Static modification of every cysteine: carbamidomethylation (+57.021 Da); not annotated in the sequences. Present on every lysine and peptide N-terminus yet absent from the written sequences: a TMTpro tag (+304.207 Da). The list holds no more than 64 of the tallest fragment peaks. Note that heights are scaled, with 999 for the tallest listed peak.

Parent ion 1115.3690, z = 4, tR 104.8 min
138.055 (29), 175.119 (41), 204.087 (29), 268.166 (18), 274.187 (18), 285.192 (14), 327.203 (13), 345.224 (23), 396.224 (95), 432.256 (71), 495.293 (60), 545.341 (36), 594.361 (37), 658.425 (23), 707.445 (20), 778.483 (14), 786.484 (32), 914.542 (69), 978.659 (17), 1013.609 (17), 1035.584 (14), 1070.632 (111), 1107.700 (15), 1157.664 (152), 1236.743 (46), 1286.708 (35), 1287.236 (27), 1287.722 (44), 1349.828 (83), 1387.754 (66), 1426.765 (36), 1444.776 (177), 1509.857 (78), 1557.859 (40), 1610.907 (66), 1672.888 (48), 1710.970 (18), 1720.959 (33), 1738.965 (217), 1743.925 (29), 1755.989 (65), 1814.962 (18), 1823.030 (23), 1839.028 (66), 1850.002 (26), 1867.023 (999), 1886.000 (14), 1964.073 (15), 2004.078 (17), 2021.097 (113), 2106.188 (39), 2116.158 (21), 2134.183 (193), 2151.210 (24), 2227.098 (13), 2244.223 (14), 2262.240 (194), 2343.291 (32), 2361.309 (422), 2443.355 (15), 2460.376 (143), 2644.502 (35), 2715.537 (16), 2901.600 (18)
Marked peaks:
175.119 y1+
268.166 int. PGL
274.187 y2+
327.203 int. QVV
345.224 y3+
396.224 int. QPGL
432.256 y4+
495.293 int. PGLQV
545.341 y5+
594.361 int. PGLQVV
658.425 y6+
786.484 y7+
914.542 y8+
978.659 b3+
1013.609 y9+
1070.632 y10+
1107.700 b4+
1157.664 y11+
1236.743 b5+
1286.708 y12+
1287.236 b17++
1287.722 y26-H2O++
1349.828 b6+
1387.754 y13+
1426.765 y14-H2O+
1444.776 y14+
1509.857 b7+
1557.859 y15+
1610.907 b8+
1672.888 y16+
1710.970 a9+
1720.959 b9-H2O+
1738.965 b9+
1743.925 y17+
1814.962 y18+
1839.028 a10+
1850.002 b10-NH3+
1867.023 b10+
1886.000 y19+
1964.073 b11+
2004.078 b12-NH3+
2021.097 b12+
2106.188 a13+
2116.158 b13-H2O+
2134.183 b13+
2244.223 b14-H2O+
2262.240 b14+
2343.291 b15-H2O+
2361.309 b15+
2443.355 b16-NH3+
2460.376 b16+
2644.502 b18+
2715.537 b19+
2901.600 b21+
Ranking:
- QLKEELCTQQPGLQVVLAAADLGTESGVQQLLSAVR - firm, 98%
Modified residues: only the fixed ones | Theoretical neutral mass: 4457.4449 Da | Precursor error: +0.4 ppm | Intensity explained: 95% | From protein: Sepiapterin reductase (Spr, P18297) | Taxon: Rattus norvegicus | Order taken from the database: Q1-K3

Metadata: Sample origin: Rattus norvegicus. Experimental condition: material: hippocampus; time: aged (70 weeks old at start); tmt mix: ethanol gavage and water gavage rats; fraction: 10. Peptides were produced with trypsin as the protease. Acquisition instrument: Q Exactive HF.